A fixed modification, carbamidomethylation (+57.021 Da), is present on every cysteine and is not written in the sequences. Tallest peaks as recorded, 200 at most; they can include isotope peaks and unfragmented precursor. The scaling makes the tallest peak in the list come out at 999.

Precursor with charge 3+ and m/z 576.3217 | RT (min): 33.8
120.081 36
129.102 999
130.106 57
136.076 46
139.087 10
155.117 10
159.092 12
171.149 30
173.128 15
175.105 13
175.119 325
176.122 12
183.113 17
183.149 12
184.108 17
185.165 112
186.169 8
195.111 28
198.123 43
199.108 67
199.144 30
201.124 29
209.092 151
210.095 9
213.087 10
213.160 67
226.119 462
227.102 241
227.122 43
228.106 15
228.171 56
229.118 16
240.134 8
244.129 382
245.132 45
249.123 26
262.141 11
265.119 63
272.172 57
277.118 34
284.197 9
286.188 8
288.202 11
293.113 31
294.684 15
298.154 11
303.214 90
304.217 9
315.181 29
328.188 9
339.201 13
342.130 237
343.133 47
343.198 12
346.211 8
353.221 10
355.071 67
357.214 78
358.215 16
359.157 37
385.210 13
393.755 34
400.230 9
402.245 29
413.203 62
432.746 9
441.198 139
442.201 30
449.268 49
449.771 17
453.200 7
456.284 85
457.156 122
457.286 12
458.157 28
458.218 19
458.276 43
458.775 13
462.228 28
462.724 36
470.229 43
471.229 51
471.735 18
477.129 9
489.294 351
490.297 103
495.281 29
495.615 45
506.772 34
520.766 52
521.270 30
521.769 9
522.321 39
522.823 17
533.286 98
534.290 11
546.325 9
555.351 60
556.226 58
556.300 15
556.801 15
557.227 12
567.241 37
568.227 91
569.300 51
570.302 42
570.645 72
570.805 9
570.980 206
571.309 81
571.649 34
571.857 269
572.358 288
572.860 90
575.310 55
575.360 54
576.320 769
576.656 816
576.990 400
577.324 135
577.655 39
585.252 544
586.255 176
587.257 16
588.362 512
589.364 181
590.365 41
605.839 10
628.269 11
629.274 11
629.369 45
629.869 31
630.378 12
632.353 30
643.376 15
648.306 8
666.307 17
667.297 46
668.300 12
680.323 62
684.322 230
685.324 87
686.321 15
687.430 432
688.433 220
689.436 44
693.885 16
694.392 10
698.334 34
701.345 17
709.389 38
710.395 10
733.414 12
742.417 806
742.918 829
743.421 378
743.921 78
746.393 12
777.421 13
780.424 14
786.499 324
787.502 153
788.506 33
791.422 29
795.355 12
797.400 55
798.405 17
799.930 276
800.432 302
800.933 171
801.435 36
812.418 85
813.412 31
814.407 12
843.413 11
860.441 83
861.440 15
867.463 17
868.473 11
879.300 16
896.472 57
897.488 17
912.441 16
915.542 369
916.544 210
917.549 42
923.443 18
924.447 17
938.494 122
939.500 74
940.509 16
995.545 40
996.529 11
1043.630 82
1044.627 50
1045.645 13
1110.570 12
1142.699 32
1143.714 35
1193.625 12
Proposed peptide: KDPEDVKEVVVWKR (0.99)
Theoretical neutral mass: 1725.9414 Da
Precursor mass error: +1.1 ppm
Share of listed intensity explained: 77%
Cleavages seen: 13 of 13
Protein match: Sorting nexin-15 (SNX15, Q9NRS6)
Position in protein: 38-51
Stretches of unproven order: none
Fragment annotation: {"175.119": "y1", "303.214": "y2", "489.294": "y3", "588.362": "y4", "294.684": "y4^2+", "687.430": "y5", "786.499": "y6", "393.755": "y6^2+", "915.542": "y7", "458.276": "y7^2+", "1043.630": "y8", "522.321": "y8^2+", "1142.699": "y9", "571.857": "y9^2+", "629.369": "y10^2+", "693.885": "y11^2+", "742.417": "y12^2+", "495.281": "y12^3+", "799.930": "y13^2+", "244.129": "b2", "470.229": "b4", "585.252": "b5", "684.322": "b6", "812.418": "b7", "471.229": "b8^2+", "520.766": "b9^2+", "286.188": "y2-NH3", "449.268": "y7-H2O^2+", "733.414": "y12-H2O^2+", "791.422": "y13-NH3^2+", "226.119": "b2-H2O", "227.102": "b2-NH3", "453.200": "b4-NH3", "567.241": "b5-H2O", "568.227": "b5-NH3", "666.307": "b6-H2O", "667.297": "b6-NH3", "923.443": "b8-H2O", "462.228": "b8-H2O^2+", "462.724": "b8-NH3^2+", "570.645": "precursor-NH3^3+", "576.320": "precursor^3+", "171.149": "VV-CO internal", "199.144": "VV internal", "201.124": "EV-CO internal", "213.087": "DP internal", "228.171": "VK internal", "229.118": "EV internal", "315.181": "WK internal", "328.188": "EVV internal", "339.201": "VKE-H2O internal", "342.130": "DPE internal", "343.198": "DVK internal", "357.214": "VKE internal", "441.198": "PEDV internal", "456.284": "VKEV internal", "457.156": "DPED internal", "698.334": "PEDVKE internal", "159.092": "Imm-W", "176.122": "y1 isotope", "227.122": "b2-H2O isotope", "228.106": "b2-NH3 isotope", "245.132": "b2 isotope", "304.217": "y2 isotope", "343.133": "DPE internal isotope", "358.215": "VKE internal isotope", "442.201": "PEDV internal isotope", "449.771": "y7-H2O^2+ isotope", "457.286": "VKEV internal isotope", "458.157": "DPED internal isotope", "458.775": "y7^2+ isotope", "471.735": "b8^2+ isotope", "490.297": "y3 isotope", "495.615": "y12^3+ isotope", "521.270": "b9^2+ isotope", "521.769": "b9^2+ 2nd isotope", "522.823": "y8^2+ isotope", "572.358": "y9^2+ isotope", "572.860": "y9^2+ 2nd isotope", "576.656": "precursor^3+ isotope", "576.990": "precursor^3+ 2nd isotope", "577.324": "precursor^3+ 3rd isotope", "586.255": "b5 isotope", "587.257": "b5 2nd isotope", "589.364": "y4 isotope", "590.365": "y4 2nd isotope", "629.869": "y10^2+ isotope", "668.300": "b6-NH3 isotope", "685.324": "b6 isotope", "686.321": "b6 2nd isotope", "688.433": "y5 isotope", "689.436": "y5 2nd isotope", "694.392": "y11^2+ isotope", "742.918": "y12^2+ isotope", "743.421": "y12^2+ 2nd isotope", "743.921": "y12^2+ 3rd isotope", "787.502": "y6 isotope", "788.506": "y6 2nd isotope", "800.432": "y13^2+ isotope", "800.933": "y13^2+ 2nd isotope", "801.435": "y13^2+ 3rd isotope", "916.544": "y7 isotope", "917.549": "y7 2nd isotope", "924.447": "b8-H2O isotope", "1044.627": "y8 isotope"}

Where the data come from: Organism of origin: Homo sapiens. Protease for the digest: trypsin. Fragmentation was done with HCD.